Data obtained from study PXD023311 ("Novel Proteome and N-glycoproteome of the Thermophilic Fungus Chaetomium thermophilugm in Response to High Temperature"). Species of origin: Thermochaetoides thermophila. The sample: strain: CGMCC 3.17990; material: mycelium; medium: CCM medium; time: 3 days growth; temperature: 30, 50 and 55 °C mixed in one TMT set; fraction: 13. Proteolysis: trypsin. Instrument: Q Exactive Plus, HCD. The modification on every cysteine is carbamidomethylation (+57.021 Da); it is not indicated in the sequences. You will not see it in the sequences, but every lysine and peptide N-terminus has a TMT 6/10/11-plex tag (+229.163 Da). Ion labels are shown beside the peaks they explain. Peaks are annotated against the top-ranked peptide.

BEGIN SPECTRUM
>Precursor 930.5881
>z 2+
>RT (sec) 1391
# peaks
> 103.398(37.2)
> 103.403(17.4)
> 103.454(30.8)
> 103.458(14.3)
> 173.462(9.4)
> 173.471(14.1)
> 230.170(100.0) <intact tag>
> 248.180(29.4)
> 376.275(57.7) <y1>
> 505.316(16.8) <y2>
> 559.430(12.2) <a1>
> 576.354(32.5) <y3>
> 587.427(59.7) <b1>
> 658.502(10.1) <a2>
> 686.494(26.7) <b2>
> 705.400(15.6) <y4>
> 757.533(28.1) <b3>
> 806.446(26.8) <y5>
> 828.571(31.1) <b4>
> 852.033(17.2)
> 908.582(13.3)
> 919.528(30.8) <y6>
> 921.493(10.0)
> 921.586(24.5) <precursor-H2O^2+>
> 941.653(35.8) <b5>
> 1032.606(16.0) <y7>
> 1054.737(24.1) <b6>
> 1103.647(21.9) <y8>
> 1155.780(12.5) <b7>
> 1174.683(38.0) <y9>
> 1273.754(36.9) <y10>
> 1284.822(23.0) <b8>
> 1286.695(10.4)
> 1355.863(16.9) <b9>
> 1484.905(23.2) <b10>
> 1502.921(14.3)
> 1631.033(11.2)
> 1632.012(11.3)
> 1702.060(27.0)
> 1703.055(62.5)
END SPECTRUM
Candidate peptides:
  KVAAILTEAEK | very high, 99%
Mods: only the fixed ones; Molecular formula: C76[13C]12H153N16[15N]3O23; Calculated mass: 1859.1700 Da; Mass error: -4.5 ppm; Explained intensity: 69%; Protein match: Profilin (CTHT_0032700, G0S593); Protein's organism: Chaetomium thermophilum; Order not fixed by the main ion series: none